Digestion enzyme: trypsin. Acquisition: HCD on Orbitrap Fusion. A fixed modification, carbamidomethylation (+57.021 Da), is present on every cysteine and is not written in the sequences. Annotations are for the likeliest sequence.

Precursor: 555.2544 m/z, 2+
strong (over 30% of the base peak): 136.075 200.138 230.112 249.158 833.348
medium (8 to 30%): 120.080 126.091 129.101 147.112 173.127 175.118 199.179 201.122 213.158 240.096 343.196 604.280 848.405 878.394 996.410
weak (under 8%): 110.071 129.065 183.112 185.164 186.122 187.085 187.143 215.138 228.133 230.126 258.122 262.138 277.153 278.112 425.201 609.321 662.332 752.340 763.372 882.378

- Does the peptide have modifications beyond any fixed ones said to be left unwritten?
  No, none to report.

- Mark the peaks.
  y1 (175.12), y4 (604.28), y7 (833.35), y8 (996.41), b2 (277.15), a2 (249.16), internal-YGG (278.11), immonium Y (136.08)

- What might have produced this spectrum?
  - LYGGDWENR: 0.98

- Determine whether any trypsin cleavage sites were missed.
  None present.

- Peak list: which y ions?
  y1, y4, y7 and y8.

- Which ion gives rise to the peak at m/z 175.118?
  The ion at m/z 175.118 is y1, corresponding to the last residue (R), charge 1+.

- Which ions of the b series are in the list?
  b2.